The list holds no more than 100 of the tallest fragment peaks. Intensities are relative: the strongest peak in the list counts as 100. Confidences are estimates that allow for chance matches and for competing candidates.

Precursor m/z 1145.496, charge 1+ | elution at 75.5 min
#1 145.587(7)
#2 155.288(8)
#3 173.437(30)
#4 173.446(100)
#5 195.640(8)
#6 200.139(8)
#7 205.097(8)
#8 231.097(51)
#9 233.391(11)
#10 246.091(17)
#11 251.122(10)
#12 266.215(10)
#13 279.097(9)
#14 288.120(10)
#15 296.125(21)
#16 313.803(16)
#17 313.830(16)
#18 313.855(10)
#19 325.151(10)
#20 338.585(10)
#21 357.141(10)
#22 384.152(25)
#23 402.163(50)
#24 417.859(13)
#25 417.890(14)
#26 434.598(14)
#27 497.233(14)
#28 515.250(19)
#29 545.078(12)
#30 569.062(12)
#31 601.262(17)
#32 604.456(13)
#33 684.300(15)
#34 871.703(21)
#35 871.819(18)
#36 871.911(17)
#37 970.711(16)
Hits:
1. TEGNIGFMNY 99%
PTMs: none; Cleavages seen: 5 of 9; Source protein: Long-chain fatty acid transport protein 2 (SLC27A2, O14975); Position in protein: 365-374; Organism: Homo sapiens
Peak annotations: [(231.097, "b2"), (288.120, "b3"), (296.125, "y2"), (402.163, "b4"), (497.233, "b5-H2O"), (515.250, "b5")]

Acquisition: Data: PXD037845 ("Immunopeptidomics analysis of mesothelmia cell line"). The sample was taken from Homo sapiens. Digestion enzyme: none used. Instrument: Orbitrap Fusion.